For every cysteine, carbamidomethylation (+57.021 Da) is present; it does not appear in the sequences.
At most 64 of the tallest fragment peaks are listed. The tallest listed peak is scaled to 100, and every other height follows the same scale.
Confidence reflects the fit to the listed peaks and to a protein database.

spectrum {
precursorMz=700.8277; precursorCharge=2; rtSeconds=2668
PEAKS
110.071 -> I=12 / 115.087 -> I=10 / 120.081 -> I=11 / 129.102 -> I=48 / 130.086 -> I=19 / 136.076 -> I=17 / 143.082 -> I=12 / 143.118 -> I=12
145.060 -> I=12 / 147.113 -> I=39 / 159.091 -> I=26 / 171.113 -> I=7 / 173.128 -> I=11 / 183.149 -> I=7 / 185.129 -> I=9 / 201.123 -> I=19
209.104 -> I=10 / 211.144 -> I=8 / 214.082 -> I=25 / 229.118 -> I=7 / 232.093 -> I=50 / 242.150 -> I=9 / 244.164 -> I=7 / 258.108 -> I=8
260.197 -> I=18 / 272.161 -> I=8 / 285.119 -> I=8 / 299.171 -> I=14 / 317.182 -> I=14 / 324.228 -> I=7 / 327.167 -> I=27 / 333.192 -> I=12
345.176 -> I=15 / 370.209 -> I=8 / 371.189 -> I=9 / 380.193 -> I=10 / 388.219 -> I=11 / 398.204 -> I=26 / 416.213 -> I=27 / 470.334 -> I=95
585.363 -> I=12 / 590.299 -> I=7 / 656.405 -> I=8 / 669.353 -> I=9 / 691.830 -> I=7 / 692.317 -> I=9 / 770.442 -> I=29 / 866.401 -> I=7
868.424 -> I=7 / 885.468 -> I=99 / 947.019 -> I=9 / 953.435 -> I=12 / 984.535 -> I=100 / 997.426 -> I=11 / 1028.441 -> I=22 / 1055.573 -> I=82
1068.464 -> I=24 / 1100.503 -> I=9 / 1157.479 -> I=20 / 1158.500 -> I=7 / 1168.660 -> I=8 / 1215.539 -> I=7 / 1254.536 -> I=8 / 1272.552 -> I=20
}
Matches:
* KGDFSFEGEAWK	confident, 99%
Mass error: +0.0 ppm
Intensity explained: 22%
Peak assignments: y1 +K at 147.11, y2 +W at 333.19, y5 +GEA at 590.30, y7 +FE at 866.40, y8 +S at 953.44, y9 +F at 1100.50, y10 +D at 1215.54, y11 +G at 1272.55, b9 at 997.43, b10 +A at 1068.46, b11 +W at 1254.54, y1-H2O at 129.10, y1-NH3 at 130.09, prec-NH3++ at 692.32, Imm-F at 120.08, Imm-W at 159.09
Further peaks fit a co-eluting peptide: SGSLAVDNADPILK, 2+, precursor 700.37. Ions: b2 at 145.06, b3 at 232.09, y2 at 260.20, b4 at 345.18, b5 at 416.21, y4 at 470.33, y5 at 585.36, y7 at 770.44, y8 at 885.47, y9 at 984.54, y10 at 1055.57, y11 at 1168.66

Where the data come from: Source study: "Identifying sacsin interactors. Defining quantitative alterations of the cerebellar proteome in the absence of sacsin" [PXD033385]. Organisms in this study: Homo sapiens and Mus musculus. Proteolysis: trypsin. MS2 fragmentation method: HCD.